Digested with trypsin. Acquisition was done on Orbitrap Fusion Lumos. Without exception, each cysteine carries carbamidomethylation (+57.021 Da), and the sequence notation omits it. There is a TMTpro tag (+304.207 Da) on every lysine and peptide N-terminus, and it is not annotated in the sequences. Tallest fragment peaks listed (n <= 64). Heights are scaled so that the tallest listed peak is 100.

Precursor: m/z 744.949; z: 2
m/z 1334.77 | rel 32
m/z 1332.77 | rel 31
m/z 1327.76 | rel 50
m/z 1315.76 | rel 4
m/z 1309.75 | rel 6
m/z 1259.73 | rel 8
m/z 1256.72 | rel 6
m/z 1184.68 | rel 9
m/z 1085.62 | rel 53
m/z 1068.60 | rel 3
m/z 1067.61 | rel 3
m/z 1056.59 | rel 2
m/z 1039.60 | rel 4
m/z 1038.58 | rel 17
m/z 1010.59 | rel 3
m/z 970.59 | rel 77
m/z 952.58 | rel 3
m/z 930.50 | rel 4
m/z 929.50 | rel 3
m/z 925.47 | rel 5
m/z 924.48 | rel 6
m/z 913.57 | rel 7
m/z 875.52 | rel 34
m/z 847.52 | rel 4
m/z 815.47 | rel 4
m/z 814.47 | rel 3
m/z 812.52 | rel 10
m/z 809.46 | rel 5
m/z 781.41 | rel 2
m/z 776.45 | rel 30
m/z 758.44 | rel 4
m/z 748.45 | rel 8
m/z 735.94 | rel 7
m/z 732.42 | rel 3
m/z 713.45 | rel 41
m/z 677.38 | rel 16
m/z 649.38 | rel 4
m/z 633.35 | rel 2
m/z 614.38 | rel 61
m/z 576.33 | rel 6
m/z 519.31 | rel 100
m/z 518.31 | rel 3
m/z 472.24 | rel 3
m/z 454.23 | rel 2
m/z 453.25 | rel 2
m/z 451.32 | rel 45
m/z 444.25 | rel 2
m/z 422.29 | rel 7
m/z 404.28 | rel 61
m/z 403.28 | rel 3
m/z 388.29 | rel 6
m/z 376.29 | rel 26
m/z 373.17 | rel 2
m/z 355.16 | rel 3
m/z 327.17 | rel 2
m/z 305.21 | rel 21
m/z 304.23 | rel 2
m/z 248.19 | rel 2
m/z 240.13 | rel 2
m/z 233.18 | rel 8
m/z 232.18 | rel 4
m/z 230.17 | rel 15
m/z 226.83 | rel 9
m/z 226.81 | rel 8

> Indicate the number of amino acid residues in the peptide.
It has 8 residues.

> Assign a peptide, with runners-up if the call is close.
VN[Deamidated]GTVVYK
Confidence in the match: high, 99%

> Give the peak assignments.
| m/z | ion |
|---|---|
| 451.32 | y_1 |
| 614.38 | y_2 |
| 713.45 | y_3 |
| 812.52 | y_4 |
| 913.57 | y_5 |
| 970.59 | y_6 |
| 1085.62 | y_7 |
| 404.28 | b_1 |
| 519.31 | b_2 |
| 576.33 | b_3 |
| 677.38 | b_4 |
| 776.45 | b_5 |
| 875.52 | b_6 |
| 1038.58 | b_7 |
| 952.58 | y_6-H2O |
| 1067.61 | y_7-H2O |
| 1068.60 | y_7-NH3 |
| 758.44 | b_5-H2O |
| 376.29 | a_1 |
| 649.38 | a_4 |
| 748.45 | a_5 |
| 847.52 | a_6 |
| 1010.59 | a_7 |
| 735.94 | prec-H2O 2+ |
| 373.17 | internal-N[Deamidated]GTV |
| 305.21 | cleaved tag |

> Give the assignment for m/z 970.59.
m/z 970.59 is due to y_6, that is, the last 6 residues (GTVVYK), charge 1+.

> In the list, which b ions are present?
b1, b2, b3, b4, b5, b6 and b7.

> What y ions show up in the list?
y1, y2, y3, y4, y5, y6 and y7.